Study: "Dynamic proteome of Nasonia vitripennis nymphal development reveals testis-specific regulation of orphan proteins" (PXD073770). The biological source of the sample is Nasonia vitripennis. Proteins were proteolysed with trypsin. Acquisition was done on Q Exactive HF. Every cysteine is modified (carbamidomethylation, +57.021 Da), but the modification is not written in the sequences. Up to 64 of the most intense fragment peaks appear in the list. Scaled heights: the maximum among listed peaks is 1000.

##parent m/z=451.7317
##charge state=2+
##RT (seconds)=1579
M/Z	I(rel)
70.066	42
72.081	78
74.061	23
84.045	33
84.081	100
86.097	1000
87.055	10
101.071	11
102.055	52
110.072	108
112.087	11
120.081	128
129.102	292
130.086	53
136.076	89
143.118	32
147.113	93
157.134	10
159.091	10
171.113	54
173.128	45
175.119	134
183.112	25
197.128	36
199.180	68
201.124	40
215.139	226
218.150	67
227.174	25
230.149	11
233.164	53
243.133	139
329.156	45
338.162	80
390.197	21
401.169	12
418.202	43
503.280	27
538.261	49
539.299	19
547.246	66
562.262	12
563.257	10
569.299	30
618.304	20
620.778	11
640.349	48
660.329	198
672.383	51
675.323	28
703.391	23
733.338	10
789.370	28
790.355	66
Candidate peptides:
#1 LELENER: 99%
Modified residues: none
Calculated monoisotopic mass: 901.4505 Da
Precursor error: -1.8 ppm
Share of listed intensity explained: 49%
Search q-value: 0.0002
Protein match: Trichohyalin (100123358, A0A7M7IVG6)
Position in protein: 751-757
What each peak is:
86.097: imm. L/I
215.139: a2
660.329: y5
243.133: b2
175.119: y1
547.246: y4
102.055: imm. E
418.202: y3
84.045: imm. E-H2O
789.370: y6
112.087: imm. R-NH3
87.055: imm. N
Probably co-isolated: LGDDLGDAK [z=2] - y1 147.113, b2 171.113, y2 218.150, y4 390.197, b4 401.169, y5 503.280, y6 618.304, y7 733.338, y8 790.355